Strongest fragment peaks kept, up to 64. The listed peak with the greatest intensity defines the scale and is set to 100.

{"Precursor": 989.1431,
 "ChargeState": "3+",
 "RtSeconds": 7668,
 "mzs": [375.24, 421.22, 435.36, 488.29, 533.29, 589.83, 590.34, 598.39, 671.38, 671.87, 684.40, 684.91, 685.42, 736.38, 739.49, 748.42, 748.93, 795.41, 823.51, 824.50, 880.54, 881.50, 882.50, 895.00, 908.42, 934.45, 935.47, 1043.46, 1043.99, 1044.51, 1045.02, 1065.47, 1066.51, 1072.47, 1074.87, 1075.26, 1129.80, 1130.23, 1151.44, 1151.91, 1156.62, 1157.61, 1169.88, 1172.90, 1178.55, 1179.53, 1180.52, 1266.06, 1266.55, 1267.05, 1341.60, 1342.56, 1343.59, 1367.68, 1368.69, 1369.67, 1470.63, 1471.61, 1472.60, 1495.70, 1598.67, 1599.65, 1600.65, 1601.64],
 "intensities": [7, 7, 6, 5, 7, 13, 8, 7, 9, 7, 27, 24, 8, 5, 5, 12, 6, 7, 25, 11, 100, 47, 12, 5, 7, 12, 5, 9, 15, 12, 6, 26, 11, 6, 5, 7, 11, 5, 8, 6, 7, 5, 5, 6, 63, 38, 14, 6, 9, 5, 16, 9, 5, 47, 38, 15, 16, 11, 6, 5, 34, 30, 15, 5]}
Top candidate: (tmt)-VDSGC(cam)WMIYEQPNYLGPQYFLR
Confidence in the match: 99%
Mods: a TMT 6/10/11-plex tag on the N-terminus and carbamidomethylation on C5; Molecular formula: C134[13C]4H198N31[15N]O37S2; Explained intensity: 70%; Organism: Bos taurus; Neutral mass: 2964.407 Da
Matched peaks: y(3) = 435.36; y(4) = 598.39; y(6) = 823.51; y(7) = 880.54; y(9) = 1156.62; y(11) = 1367.68; y(11)^2+ = 684.40; y(12) = 1495.70; b(6) = 934.45; b(7) = 1065.47; b(8) = 1178.55; b(8)^2+ = 589.83; b(9) = 1341.60; b(9)^2+ = 671.38; b(10) = 1470.63; b(11) = 1598.67; b(15)^2+ = 1043.46; b(19)^2+ = 1266.55; b(5) or y(12)^2+ = 748.42; y(6) isotope = 824.50; y(7) isotope = 881.50; b(6) isotope = 935.47; b(7) isotope = 1066.51; y(9) isotope = 1157.61; b(8) isotope = 1179.53; b(9) isotope = 1342.56; y(11) isotope = 1368.69; b(10) isotope = 1471.61; b(11) isotope = 1599.65

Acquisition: The study's record names Homo sapiens and Bos taurus. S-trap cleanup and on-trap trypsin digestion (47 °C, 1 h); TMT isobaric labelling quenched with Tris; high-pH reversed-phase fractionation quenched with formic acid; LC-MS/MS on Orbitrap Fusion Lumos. Sample conditions: material: eye lens; extract: tryptic peptides, high-pH reversed-phase fraction; fraction: 4. The digesting enzyme was trypsin. MS/MS on Orbitrap Fusion Lumos, fragmentation by CID. Fragments were measured at unit resolution, so match them within 0.5 m/z.